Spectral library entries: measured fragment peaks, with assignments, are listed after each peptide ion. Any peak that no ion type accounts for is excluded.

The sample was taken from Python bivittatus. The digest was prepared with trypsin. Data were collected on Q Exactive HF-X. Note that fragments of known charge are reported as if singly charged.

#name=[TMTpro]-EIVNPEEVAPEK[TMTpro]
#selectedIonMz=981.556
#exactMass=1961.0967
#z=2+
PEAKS
> picco 227.102: 0.026 (internal-PE)
> picco 305.214: 0.094 (whole tag)
> picco 356.145: 0.042 (internal-PEE)
> picco 406.262: 0.041 (a1)
> picco 434.257: 0.413 (b1)
> picco 451.320: 0.280 (y1)
> picco 455.213: 0.017 (internal-PEEV)
> picco 470.188: 0.016 (internal-NPEE)
> picco 519.346: 0.083 (a2)
> picco 547.341: 0.354 (b2)
> picco 580.362: 0.027 (y2)
> picco 618.414: 0.044 (a3)
> picco 646.409: 0.407 (b3)
> picco 659.404: 0.022 (y3-H2O)
> picco 677.415: 1.000 (y3)
> picco 699.880: 0.022 (y10-NH3^2+)
> picco 732.457: 0.066 (a4)
> picco 748.452: 0.409 (y4)
> picco 760.452: 0.616 (b4)
> picco 847.522: 0.114 (y5)
> picco 857.507: 0.023 (b5)
> picco 976.564: 0.076 (y6)
> picco 986.544: 0.093 (b6)
> picco 1087.596: 0.040 (y7-H2O)
> picco 1105.607: 0.025 (y7)
> picco 1115.590: 0.234 (b7)
> picco 1184.645: 0.022 (y8-H2O)
> picco 1186.664: 0.033 (a8)
> picco 1202.659: 0.354 (y8)
> picco 1214.658: 0.224 (b8)
> picco 1268.668: 0.021 (b9-NH3)
> picco 1285.696: 0.270 (b9)
> picco 1316.703: 0.102 (y9)
> picco 1415.770: 0.047 (y10)
> picco 1511.787: 0.025 (b11)
> picco 1528.858: 0.025 (y11)
> picco 1962.104: 0.744 (prec)
How sure: high

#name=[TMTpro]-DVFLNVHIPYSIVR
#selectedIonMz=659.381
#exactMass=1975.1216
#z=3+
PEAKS
> picco 110.072: 0.582 (immonium H)
> picco 120.081: 0.091 (immonium F)
> picco 136.076: 0.204 (immonium Y)
> picco 175.119: 0.098 (y1)
> picco 223.155: 0.071 (internal-HI-CO)
> picco 228.134: 0.045 (internal-LN)
> picco 233.128: 0.022 (internal-PY-CO)
> picco 237.134: 0.030 (internal-VH)
> picco 251.150: 0.050 (internal-HI)
> picco 257.161: 0.023 (y2-NH3)
> picco 261.123: 0.024 (internal-PY)
> picco 305.214: 0.032 (whole tag)
> picco 330.146: 0.029 (internal-PYS-H2O)
> picco 348.155: 0.052 (internal-PYS)
> picco 420.241: 0.075 (b1)
> picco 461.239: 0.034 (internal-IPYS)
> picco 474.303: 0.017 (y4)
> picco 519.310: 0.132 (b2)
> picco 637.366: 0.024 (y5)
> picco 666.378: 0.322 (b3)
> picco 716.409: 0.022 (y6-H2O)
> picco 717.392: 0.055 (y6-NH3)
> picco 734.419: 1.000 (y6)
> picco 779.462: 0.198 (b4)
> picco 847.504: 0.217 (y7)
> picco 865.510: 0.026 (a5)
> picco 893.505: 0.482 (b5)
> picco 964.580: 0.044 (a6)
> picco 984.562: 0.220 (y8)
> picco 992.574: 0.395 (b6)
> picco 1083.630: 0.034 (y9)
> picco 1101.636: 0.022 (a7)
> picco 1129.632: 0.094 (b7)
> picco 1197.672: 0.059 (y10)
How sure: high